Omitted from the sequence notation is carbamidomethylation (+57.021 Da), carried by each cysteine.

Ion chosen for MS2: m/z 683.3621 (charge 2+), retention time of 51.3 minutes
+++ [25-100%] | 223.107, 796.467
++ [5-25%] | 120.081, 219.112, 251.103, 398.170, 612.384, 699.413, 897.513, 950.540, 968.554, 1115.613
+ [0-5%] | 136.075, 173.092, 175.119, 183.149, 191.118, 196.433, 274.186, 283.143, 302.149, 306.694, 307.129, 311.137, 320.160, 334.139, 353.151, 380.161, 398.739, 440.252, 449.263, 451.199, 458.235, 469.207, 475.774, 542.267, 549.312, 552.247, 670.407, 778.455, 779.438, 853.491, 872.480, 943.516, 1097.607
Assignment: SYFATPSPQLVR [very high, 99%]
Modifications: none | Molecular formula: C63H96N16O18 | Calculated mass: 1364.7089 Da | Precursor mass error: +0.6 ppm | Cleavages seen: 8 of 11 | Protein: alanine--glyoxylate transaminase (SMACR_02504, A0A8S8ZFM6) | Location: 311-322 | Organism: Sordaria macrospora | Termini: one end was not made by the enzyme
Annotated peaks:
m/z 120.081: immonium F
m/z 136.075: immonium Y
m/z 173.092: AT internal
m/z 175.119: y1
m/z 191.118: FA-CO internal
m/z 219.112: FA internal
m/z 223.107: a2
m/z 251.103: b2
m/z 274.186: y2
m/z 283.143: YF-CO internal
m/z 302.149: FAT-H2O internal
m/z 311.137: YF internal
m/z 320.160: FAT internal
m/z 380.161: b3-H2O
m/z 398.170: b3
m/z 398.739: y7^2+
m/z 440.252: y8-H2O^2+
m/z 449.263: y8^2+
m/z 451.199: b4-H2O
m/z 469.207: b4
m/z 475.774: y9-H2O^2+
m/z 549.312: y10-H2O^2+
m/z 552.247: b5-H2O
m/z 612.384: y5
m/z 699.413: y6
m/z 778.455: y7-H2O
m/z 779.438: y7-NH3
m/z 796.467: y7
m/z 897.513: y8
m/z 950.540: y9-H2O
m/z 968.554: y9
m/z 1097.607: y10-H2O
m/z 1115.613: y10

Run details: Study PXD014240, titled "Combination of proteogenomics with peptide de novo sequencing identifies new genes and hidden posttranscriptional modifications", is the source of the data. The biological source of the sample is Sordaria macrospora. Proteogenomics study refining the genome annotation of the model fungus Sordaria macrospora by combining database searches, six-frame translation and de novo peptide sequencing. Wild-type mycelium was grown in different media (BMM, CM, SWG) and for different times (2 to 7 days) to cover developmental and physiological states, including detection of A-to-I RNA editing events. Experimental condition: strain: R19027 (wild type); genotype: wild type; genome: PRJNA391581; material: mycelium; time: 7 days; medium: BMM liquid medium; method: trypsin digestion, pH 8. Proteins were cut into peptides with trypsin.